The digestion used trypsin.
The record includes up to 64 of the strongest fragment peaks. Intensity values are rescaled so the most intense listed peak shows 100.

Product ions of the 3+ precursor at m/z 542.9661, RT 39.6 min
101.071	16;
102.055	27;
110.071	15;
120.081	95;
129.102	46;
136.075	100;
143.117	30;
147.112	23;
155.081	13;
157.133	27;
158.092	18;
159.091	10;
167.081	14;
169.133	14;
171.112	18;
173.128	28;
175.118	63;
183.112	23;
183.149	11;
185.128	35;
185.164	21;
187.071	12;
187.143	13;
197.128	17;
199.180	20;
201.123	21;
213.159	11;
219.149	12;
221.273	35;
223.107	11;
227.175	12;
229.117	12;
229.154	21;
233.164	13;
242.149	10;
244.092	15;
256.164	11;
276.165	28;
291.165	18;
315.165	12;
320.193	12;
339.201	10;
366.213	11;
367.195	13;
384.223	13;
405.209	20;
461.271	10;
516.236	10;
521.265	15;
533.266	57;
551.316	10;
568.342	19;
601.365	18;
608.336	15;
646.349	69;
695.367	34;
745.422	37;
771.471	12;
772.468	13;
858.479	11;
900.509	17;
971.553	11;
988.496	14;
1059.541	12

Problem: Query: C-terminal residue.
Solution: That is arginine (R).

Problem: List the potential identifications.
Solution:
1) QAAILAAGGEVLQETR (confident)

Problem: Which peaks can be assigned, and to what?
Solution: 646.35 y5, 175.12 y1, 533.27 y4, 745.42 y6, 276.17 y2, 102.06 E immonium, 405.21 y3, 568.34 b6, 158.09 y1-NH3, 101.07 a1, 521.27 y10-H2O++, 244.09 int(GGE), 988.50 y9, 367.20 b4-NH3, 384.22 b4, 315.17 y5-NH3++, 1059.54 y10, 366.21 b4-H2O, 256.16 int(AAI), 551.32 b6-NH3, 516.24 y4-NH3

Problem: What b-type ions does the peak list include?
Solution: b4 and b6.